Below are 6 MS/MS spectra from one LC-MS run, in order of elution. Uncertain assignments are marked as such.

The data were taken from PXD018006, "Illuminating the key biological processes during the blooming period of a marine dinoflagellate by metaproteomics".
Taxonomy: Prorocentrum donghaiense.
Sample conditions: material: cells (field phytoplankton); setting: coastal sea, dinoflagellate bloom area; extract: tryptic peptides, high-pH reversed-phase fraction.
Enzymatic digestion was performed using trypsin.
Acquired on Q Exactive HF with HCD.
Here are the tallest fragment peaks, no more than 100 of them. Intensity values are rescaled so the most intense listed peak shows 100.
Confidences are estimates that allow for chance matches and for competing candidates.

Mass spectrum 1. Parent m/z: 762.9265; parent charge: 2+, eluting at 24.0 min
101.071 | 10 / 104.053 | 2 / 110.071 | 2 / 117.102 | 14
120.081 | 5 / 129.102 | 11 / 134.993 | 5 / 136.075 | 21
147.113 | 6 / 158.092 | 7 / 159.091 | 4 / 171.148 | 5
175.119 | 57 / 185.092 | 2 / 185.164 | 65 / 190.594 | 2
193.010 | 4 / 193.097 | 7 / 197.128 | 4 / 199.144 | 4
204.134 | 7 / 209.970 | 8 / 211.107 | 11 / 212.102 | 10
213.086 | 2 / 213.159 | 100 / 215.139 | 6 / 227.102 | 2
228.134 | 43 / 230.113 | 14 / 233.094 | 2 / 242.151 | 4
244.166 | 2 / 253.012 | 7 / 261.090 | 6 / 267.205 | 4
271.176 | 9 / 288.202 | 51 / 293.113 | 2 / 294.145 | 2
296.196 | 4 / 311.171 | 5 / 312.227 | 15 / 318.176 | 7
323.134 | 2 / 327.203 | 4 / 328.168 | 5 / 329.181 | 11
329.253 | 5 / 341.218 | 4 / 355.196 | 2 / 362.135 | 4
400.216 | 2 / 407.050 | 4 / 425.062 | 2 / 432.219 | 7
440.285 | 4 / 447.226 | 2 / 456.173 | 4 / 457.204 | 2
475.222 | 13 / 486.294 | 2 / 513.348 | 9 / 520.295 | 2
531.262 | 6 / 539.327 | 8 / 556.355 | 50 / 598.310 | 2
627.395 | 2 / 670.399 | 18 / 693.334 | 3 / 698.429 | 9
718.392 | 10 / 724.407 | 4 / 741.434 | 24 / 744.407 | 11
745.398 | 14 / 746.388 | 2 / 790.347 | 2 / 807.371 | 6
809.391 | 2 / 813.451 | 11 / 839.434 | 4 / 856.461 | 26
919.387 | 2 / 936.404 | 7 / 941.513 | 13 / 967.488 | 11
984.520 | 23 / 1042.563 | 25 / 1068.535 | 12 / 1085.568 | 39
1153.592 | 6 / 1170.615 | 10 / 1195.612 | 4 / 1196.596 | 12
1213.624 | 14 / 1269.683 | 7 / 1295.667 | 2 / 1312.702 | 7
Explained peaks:
m/z 175.119: y1
m/z 288.202: y2
m/z 556.355: y4
m/z 670.399: y5
m/z 741.434: y6
m/z 856.461: y7
m/z 984.520: y8
m/z 1085.568: y9
m/z 1213.624: y10
m/z 1312.702: y11
m/z 213.159: b2
m/z 312.227: b3
m/z 440.285: b4
m/z 158.092: y1-NH3
m/z 271.176: y2-NH3
m/z 539.327: y4-NH3
m/z 724.407: y6-NH3
m/z 839.434: y7-NH3
m/z 967.488: y8-NH3
m/z 1068.535: y9-NH3
m/z 1195.612: y10-H2O
m/z 1196.596: y10-NH3
m/z 598.310: y10-H2O²⁺
m/z 1295.667: y11-NH3
m/z 185.164: a2
m/z 171.148: int VV-CO
m/z 199.144: int VV
m/z 212.102: int NP
m/z 228.134: int VQ
m/z 230.113: int QT
m/z 311.171: int VQT-H2O
m/z 327.203: int VVQ
m/z 329.181: int VQT
m/z 101.071: immonium Q
Possible peptides:
1. LVVQTQDANPK(carb)IR (0.90)
Mods: carbamylation on K11
Monoisotopic mass: 1523.8420 Da

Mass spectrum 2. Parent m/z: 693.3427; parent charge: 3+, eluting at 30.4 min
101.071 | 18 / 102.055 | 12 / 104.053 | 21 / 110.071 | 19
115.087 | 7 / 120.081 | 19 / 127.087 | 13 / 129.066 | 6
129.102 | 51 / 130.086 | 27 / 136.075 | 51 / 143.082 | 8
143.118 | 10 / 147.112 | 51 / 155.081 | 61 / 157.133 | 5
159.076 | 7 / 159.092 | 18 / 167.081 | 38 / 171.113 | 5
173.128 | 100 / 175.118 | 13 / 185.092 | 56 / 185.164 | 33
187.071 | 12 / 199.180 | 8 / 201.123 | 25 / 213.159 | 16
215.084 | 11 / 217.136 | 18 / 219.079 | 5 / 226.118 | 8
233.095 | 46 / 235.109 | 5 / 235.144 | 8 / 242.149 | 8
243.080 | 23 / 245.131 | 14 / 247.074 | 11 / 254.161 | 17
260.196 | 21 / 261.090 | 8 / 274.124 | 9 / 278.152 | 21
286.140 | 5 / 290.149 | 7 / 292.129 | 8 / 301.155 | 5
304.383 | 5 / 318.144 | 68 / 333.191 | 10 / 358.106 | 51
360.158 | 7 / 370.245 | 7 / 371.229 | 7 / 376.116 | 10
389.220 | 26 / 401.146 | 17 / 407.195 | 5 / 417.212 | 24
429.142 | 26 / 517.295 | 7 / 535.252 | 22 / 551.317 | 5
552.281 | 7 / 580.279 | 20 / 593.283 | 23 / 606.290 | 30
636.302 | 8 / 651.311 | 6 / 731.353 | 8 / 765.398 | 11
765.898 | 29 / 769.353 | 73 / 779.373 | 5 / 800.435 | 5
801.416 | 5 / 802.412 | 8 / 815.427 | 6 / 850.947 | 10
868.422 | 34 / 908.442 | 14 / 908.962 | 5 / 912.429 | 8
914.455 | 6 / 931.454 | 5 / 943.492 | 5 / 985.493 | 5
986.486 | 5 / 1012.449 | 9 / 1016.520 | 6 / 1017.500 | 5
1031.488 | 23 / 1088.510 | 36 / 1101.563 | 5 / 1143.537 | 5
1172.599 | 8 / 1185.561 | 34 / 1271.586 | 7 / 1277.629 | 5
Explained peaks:
m/z 147.112: y1
m/z 260.196: y2
m/z 551.317: y4
m/z 914.455: y7
m/z 985.493: y8
m/z 765.398: y13²⁺
m/z 261.090: b2
m/z 376.116: b3
m/z 129.102: y1-H2O
m/z 130.086: y1-NH3
m/z 370.245: y3-H2O
m/z 371.229: y3-NH3
m/z 243.080: b2-H2O
m/z 358.106: b3-H2O
m/z 429.142: b4-H2O
m/z 1143.537: b11-H2O
m/z 102.055: a1
m/z 233.095: a2
m/z 286.140: int DAV
m/z 101.071: immonium Q
m/z 104.053: immonium M
m/z 110.071: immonium H
m/z 120.081: immonium F
m/z 136.075: immonium Y
m/z 765.898: y13²⁺ isotope
Possible peptides:
1. EMDAVPRPGHADFTYQIK at M+3 (0.90)
Mods: none
Monoisotopic mass: 2073.9942 Da

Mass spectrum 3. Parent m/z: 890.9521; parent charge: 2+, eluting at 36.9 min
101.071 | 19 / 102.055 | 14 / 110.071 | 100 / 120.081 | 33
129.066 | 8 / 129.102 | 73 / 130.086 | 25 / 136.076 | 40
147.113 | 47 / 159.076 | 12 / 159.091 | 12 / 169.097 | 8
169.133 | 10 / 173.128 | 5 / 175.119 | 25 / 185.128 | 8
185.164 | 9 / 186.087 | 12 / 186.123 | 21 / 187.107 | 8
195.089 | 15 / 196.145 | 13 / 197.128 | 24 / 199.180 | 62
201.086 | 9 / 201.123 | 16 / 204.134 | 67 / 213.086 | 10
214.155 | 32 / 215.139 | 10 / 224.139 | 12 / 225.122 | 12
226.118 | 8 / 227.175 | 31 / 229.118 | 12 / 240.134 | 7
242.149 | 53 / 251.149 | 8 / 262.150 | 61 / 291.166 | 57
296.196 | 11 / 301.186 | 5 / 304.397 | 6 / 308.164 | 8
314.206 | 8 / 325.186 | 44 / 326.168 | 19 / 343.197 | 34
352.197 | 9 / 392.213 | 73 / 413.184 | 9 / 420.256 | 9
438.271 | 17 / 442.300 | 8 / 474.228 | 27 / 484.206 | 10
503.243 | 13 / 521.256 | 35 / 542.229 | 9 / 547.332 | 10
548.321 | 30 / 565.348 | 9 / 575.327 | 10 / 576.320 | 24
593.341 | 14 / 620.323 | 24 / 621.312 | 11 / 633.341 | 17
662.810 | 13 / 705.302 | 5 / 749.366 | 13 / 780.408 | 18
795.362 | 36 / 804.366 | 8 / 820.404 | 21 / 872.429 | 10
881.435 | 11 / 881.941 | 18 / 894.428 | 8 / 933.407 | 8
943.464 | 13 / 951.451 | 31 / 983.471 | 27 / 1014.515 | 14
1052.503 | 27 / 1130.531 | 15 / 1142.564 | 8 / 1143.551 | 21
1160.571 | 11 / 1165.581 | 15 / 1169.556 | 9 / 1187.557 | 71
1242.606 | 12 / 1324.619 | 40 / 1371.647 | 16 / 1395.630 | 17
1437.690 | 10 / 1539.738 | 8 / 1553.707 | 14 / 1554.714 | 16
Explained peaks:
m/z 175.119: y1
m/z 262.150: y2
m/z 474.228: y4
m/z 795.362: y7
m/z 894.428: y8
m/z 951.451: y9
m/z 1052.503: y10
m/z 1165.581: y11
m/z 1395.630: y13
m/z 1553.707: y15
m/z 227.175: b2
m/z 314.206: b3
m/z 296.196: b3-H2O
m/z 1142.564: b12-NH3
m/z 199.180: a2
m/z 881.435: p-H2O²⁺
m/z 120.081: immonium F
m/z 881.941: p-H2O²⁺ isotope
m/z 1554.714: y15 isotope
Possible peptides:
1. LISAN(deam)DLTGVSSFPDSR at M+1 (0.60)
2. LISANDLTGVSSFPDSR at M+2 (0.30)

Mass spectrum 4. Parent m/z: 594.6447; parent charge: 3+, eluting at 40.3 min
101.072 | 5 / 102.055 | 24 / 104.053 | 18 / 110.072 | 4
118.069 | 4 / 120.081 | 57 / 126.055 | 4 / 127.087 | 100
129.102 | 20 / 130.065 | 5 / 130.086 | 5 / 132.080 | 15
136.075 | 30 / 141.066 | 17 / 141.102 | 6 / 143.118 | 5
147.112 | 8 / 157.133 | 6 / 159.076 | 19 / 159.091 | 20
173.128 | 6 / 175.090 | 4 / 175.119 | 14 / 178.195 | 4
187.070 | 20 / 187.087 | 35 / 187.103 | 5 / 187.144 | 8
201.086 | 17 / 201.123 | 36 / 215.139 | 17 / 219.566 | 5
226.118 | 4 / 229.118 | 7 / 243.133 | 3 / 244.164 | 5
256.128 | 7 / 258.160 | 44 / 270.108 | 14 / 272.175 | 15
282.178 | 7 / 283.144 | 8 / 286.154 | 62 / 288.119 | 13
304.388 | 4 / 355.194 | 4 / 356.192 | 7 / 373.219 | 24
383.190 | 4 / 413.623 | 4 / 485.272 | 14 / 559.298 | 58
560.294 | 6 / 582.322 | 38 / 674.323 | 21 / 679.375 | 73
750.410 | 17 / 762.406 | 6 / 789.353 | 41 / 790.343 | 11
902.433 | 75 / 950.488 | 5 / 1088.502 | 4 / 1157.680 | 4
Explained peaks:
m/z 147.112: y1
m/z 244.164: y2
m/z 485.272: y5
m/z 582.322: y6
m/z 679.375: y7
m/z 750.410: y8
m/z 950.488: y10
m/z 187.070: b2
m/z 288.119: b3
m/z 129.102: y1-H2O
m/z 130.086: y1-NH3
m/z 270.108: b3-H2O
m/z 383.190: b4-H2O
m/z 159.076: a2
m/z 102.055: immonium E
m/z 104.053: immonium M
Possible peptides:
1. GETIVSLMAEAPPPSGPK at M+1 (0.99)
Mods: none
Monoisotopic mass: 1779.9077 Da

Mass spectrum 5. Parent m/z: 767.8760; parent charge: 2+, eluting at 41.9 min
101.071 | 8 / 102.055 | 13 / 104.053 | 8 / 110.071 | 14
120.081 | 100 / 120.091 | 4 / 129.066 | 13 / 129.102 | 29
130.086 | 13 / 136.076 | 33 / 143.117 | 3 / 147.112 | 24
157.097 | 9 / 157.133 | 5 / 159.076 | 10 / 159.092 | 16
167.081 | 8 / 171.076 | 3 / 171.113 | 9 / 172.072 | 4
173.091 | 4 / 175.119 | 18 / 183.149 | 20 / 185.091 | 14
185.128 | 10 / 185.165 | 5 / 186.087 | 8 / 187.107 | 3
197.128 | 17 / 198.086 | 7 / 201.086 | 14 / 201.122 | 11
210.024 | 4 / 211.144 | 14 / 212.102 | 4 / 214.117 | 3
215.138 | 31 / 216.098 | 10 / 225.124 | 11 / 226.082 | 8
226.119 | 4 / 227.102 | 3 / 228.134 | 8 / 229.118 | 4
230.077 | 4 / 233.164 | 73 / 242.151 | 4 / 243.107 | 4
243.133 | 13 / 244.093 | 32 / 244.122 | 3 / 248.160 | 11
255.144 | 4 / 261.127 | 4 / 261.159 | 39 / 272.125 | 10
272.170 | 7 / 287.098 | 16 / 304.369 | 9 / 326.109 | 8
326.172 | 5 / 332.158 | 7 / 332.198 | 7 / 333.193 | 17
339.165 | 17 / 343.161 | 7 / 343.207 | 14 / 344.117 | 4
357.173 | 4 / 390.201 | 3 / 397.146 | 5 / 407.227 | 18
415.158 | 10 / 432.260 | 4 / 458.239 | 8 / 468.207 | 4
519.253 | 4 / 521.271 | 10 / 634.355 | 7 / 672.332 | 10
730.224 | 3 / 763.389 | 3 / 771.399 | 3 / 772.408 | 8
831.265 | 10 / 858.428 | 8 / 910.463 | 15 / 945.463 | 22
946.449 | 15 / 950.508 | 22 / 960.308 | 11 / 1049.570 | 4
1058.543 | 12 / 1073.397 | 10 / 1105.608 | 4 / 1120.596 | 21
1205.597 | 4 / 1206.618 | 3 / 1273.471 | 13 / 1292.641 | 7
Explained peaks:
m/z 175.119: y1
m/z 272.170: y2
m/z 343.207: y3
m/z 458.239: y4
m/z 672.332: y6
m/z 771.399: y7
m/z 858.428: y8
m/z 945.463: y9
m/z 1058.543: y10
m/z 1205.597: y11
m/z 1292.641: y12
m/z 255.144: y2-NH3
m/z 521.271: y10-NH3²⁺
m/z 214.117: a3
m/z 120.081: immonium F
m/z 772.408: y7 isotope
Possible peptides:
1. GSPSFLSSVVDDAPR at M+1 (0.90)
Mods: none
Monoisotopic mass: 1532.7471 Da

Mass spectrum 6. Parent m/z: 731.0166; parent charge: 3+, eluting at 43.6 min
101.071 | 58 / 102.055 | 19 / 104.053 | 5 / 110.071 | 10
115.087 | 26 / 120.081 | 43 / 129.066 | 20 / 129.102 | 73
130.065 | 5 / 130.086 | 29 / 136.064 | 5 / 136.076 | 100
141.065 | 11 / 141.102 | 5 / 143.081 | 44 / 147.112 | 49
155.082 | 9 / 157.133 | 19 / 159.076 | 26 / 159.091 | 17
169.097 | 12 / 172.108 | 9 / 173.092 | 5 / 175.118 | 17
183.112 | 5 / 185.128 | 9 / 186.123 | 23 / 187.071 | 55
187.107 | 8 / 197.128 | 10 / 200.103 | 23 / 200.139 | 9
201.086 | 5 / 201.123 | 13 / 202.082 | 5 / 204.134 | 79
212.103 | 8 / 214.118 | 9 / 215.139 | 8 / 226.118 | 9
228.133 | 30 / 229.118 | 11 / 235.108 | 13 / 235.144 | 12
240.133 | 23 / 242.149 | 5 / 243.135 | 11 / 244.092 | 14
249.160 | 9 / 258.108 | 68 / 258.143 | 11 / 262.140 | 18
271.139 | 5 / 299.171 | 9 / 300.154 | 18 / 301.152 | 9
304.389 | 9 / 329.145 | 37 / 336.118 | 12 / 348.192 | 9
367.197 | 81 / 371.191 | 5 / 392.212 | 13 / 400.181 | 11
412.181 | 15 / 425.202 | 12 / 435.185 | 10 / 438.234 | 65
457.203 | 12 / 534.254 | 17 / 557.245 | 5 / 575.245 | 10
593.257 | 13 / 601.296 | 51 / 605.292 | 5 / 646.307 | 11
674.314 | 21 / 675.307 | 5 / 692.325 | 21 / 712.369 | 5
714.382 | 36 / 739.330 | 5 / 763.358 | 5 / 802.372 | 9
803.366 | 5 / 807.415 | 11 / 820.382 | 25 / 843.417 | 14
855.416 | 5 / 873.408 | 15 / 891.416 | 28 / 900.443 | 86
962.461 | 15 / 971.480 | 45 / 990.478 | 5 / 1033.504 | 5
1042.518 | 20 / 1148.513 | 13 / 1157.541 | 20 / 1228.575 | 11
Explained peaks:
m/z 147.112: y1
m/z 204.134: y2
m/z 367.197: y3
m/z 438.234: y4
m/z 601.296: y5
m/z 301.152: y5²⁺
m/z 714.382: y6
m/z 843.417: y7
m/z 900.443: y8
m/z 971.480: y9
m/z 1042.518: y10
m/z 244.092: b2
m/z 1148.513: b11
m/z 129.102: y1-H2O
m/z 130.086: y1-NH3
m/z 186.123: y2-H2O
m/z 187.107: y2-NH3
m/z 102.055: a1
m/z 200.103: int AAG
m/z 242.149: int VAA
m/z 258.108: int AGE
m/z 299.171: int QVA
m/z 300.154: int GEL
m/z 329.145: int AAGE
m/z 336.118: int GDY
m/z 348.192: int LYA
m/z 371.191: int AGEL
m/z 435.185: int GDYV
m/z 101.071: immonium Q
m/z 136.076: immonium Y
Possible peptides:
1. ENGDYVQVAATAAGELYAYGK at M+1 (0.75)
2. DKGDYVQAAAEAAGELYAYGK at M+1 (0.15)